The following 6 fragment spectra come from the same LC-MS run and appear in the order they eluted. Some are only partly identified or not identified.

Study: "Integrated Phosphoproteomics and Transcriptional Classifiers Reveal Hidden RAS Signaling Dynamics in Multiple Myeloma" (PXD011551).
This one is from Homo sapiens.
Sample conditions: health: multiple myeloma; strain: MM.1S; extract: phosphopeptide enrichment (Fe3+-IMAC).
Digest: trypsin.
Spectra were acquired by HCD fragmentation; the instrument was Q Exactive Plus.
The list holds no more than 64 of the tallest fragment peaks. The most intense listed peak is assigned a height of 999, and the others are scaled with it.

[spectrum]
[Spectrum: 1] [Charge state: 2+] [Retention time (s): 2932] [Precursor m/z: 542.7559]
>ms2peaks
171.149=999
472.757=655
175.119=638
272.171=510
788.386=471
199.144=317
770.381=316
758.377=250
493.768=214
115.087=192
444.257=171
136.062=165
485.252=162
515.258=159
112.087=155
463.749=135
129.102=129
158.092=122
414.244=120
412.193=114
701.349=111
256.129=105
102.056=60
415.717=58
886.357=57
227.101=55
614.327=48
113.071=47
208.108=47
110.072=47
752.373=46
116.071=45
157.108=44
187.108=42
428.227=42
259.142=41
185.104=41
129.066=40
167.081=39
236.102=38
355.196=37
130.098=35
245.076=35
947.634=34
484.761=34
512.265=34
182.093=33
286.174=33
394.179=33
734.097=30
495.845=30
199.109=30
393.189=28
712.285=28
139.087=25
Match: VVSSVSSS[Phospho]PR - 70%; alternatively VVSSVSS[Phospho]SPR - 20%; alternatively VVSSVS[Phospho]SSPR - 5%
Same sequence; the site is what is uncertain.
Peaks accounted for for the first candidate: 112.087 [Imm-R-NH3], 157.108 [y1-H2O], 158.092 [y1-NH3], 171.149 [a2], 175.119 [y1], 187.108 [internal VS], 199.144 [b2], 272.171 [y2], 286.174 [b3], 355.196 [b4-H2O], 428.227 [y4-H3PO4], 493.768 [precursor-H3PO4 2+], 515.258 [y5-H3PO4], 614.327 [y6-H3PO4], 788.386 [y8-H3PO4], 886.357 [y8]

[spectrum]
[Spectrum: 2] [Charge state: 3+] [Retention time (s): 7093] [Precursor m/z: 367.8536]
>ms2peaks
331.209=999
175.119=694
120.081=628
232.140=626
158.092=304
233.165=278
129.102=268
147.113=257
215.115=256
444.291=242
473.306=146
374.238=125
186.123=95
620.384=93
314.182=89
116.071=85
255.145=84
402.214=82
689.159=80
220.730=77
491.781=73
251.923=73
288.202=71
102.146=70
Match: KGSFS[Phospho]ALVGR - 65%; alternatively KGS[Phospho]FSALVGR - 30%
Same sequence; the site is what is uncertain.
Peaks accounted for for the first candidate: 120.081 [Imm-F], 158.092 [y1-NH3], 175.119 [y1], 186.123 [b2], 215.115 [y2-NH3], 232.140 [y2], 255.145 [b3-H2O], 314.182 [y3-NH3], 331.209 [y3], 402.214 [b4-H2O], 444.291 [y4]

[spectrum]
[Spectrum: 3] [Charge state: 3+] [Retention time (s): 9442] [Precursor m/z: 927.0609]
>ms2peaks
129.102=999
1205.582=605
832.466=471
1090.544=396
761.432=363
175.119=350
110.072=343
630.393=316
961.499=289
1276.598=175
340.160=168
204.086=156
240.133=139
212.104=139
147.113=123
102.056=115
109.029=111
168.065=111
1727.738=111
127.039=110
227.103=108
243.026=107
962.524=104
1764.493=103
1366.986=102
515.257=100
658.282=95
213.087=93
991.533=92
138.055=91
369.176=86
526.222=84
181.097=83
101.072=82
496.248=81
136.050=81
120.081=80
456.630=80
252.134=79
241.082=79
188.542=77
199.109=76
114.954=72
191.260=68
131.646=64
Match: EKDS[Phospho]PHM[Oxidation]QDPNQADEEAMTQIIR - 90%
Precursor error: -0.6 ppm; Bond coverage: 8 of 22; Residues whose order the peaks leave open: E1-Q12, T19-I22
Peaks accounted for: 101.072 [Imm-Q], 102.056 [a1], 110.072 [Imm-H], 175.119 [y1], 212.104 [internal PN], 213.087 [internal DP], 240.133 [b2-H2O], 340.160 [internal PNQ], 526.222 [internal PNQAD], 630.393 [y5], 761.432 [y6], 832.466 [y7], 961.499 [y8], 1090.544 [y9], 1205.582 [y10], 1276.598 [y11]

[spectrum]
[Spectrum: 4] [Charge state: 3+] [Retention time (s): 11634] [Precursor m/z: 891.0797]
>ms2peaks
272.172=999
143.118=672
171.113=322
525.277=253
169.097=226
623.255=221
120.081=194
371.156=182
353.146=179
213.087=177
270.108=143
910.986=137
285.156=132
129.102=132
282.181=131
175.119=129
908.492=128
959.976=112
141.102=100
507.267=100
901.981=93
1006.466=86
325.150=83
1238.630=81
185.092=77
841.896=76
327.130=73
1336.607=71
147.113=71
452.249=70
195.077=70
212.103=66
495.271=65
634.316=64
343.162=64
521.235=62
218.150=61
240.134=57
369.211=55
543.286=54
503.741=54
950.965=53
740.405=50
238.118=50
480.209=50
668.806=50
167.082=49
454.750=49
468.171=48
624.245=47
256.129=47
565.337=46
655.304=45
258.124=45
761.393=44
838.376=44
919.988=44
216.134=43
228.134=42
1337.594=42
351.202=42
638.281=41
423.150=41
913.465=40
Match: GLNPDGTPALSTLGGFS[Phospho]PASKPSS[Phospho]PR - 80%; alternatively GLNPDGTPALSTLGGFS[Phospho]PASKPS[Phospho]SPR - 5%
Same sequence; the site is what is uncertain.
Peaks accounted for for the first candidate: 120.081 [Imm-F], 141.102 [internal PA-CO], 143.118 [a2], 167.082 [internal PS-H2O], 169.097 [internal PA], 171.113 [b2], 175.119 [y1], 185.092 [internal PS], 212.103 [internal NP], 213.087 [internal PD], 216.134 [internal SK], 228.134 [internal LN], 238.118 [internal GTP-H2O], 256.129 [internal GTP], 270.108 [internal PDG], 272.172 [y2], 282.181 [internal PAL], 285.156 [b3], 327.130 [internal NPD], 369.211 [internal PALS], 371.156 [internal PDGT], 454.750 [y9-H3PO4 2+], 480.209 [b5-NH3], 503.741 [y9 2+], 525.277 [y5-H3PO4], 623.255 [y5], 638.281 [b7-NH3], 655.304 [b7], 668.806 [y13-H3PO4 2+], 740.405 [y7-H3PO4], 838.376 [y7], 908.492 [y9-H3PO4], 959.976 [y19-H3PO4 2+], 1006.466 [y9], 1336.607 [y13-H3PO4]

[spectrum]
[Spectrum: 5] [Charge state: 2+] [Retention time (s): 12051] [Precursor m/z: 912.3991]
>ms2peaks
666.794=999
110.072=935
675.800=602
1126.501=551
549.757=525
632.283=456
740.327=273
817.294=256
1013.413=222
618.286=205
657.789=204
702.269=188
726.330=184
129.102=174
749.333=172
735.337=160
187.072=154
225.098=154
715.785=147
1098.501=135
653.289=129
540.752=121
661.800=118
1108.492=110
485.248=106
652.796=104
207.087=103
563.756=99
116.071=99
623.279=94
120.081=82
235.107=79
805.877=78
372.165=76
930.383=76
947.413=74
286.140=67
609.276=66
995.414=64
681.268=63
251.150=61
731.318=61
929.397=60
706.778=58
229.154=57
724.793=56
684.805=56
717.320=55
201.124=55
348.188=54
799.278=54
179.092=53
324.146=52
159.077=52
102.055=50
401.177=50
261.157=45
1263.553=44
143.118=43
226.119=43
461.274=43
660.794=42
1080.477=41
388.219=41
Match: EDREGDDLT[Phospho]LHSFLP - 99%
Precursor error: +3.4 ppm; Bond coverage: 8 of 14; Residues whose order the peaks leave open: E1-R3, E4-D6, T9-H11
Peaks accounted for: 102.055 [a1], 110.072 [Imm-H], 116.071 [y1], 120.081 [Imm-F], 159.077 [internal EG-CO], 187.072 [internal EG], 207.087 [internal HS-H2O], 225.098 [internal HS], 229.154 [y2], 235.107 [internal SF], 251.150 [internal LH], 261.157 [internal FL], 372.165 [internal HSF], 401.177 [b3], 485.248 [internal LHSF], 563.756 [b10-H3PO4 2+], 632.283 [b11-H3PO4 2+], 675.800 [b12-H3PO4 2+], 681.268 [b11 2+], 702.269 [b6], 715.785 [b12-H2O 2+], 724.793 [b12 2+], 749.333 [b13-H3PO4 2+], 799.278 [b7-H2O], 805.877 [b14-H3PO4 2+], 817.294 [b7], 930.383 [b8], 1013.413 [b9-H3PO4], 1126.501 [b10-H3PO4], 1263.553 [b11-H3PO4]

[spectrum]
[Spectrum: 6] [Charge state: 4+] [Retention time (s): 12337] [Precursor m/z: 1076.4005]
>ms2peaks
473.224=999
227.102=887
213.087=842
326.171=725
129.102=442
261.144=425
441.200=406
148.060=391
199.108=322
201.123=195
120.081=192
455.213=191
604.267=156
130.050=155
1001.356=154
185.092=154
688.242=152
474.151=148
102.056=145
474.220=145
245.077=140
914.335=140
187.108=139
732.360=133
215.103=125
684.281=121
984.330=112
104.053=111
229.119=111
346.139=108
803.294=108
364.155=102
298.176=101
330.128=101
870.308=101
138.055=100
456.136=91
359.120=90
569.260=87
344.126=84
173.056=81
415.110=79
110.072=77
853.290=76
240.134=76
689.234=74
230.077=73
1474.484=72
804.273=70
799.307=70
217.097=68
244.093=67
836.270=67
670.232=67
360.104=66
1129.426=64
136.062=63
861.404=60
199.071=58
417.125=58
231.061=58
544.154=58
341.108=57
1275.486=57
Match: FSEM[Oxidation]MNNMGGDEDVDLPEVDGADDDSQDS[Phospho]DDEKMPDLE - 60%; alternatively FSEMM[Oxidation]NNMGGDEDVDLPEVDGADDDS[Phospho]QDSDDEKMPDLE - 20%; alternatively FSEM[Oxidation]MNNMGGDEDVDLPEVDGADDDS[Phospho]QDSDDEKMPDLE - 10%
Same sequence; the site is what is uncertain.
Peaks accounted for for the first candidate: 102.056 [Imm-E], 104.053 [Imm-M], 120.081 [Imm-F], 130.050 [y1-H2O], 148.060 [y1], 217.097 [b2-H2O], 230.077 [internal GGD], 244.093 [internal DGA], 261.144 [y2], 326.171 [internal DLP], 330.128 [internal DVD], 344.126 [internal MPD], 346.139 [b3-H2O], 359.120 [internal GGDE], 360.104 [internal DED], 364.155 [b3], 417.125 [internal GDED], 441.200 [internal PEVD], 455.213 [y4-H2O], 473.224 [y4], 569.260 [internal PEVDGA], 604.267 [y5], 732.360 [y6], 853.290 [b7-NH3], 861.404 [y7], 870.308 [b7], 984.330 [b8-NH3], 1001.356 [b8], 1275.486 [y11-H3PO4], 1474.484 [b13]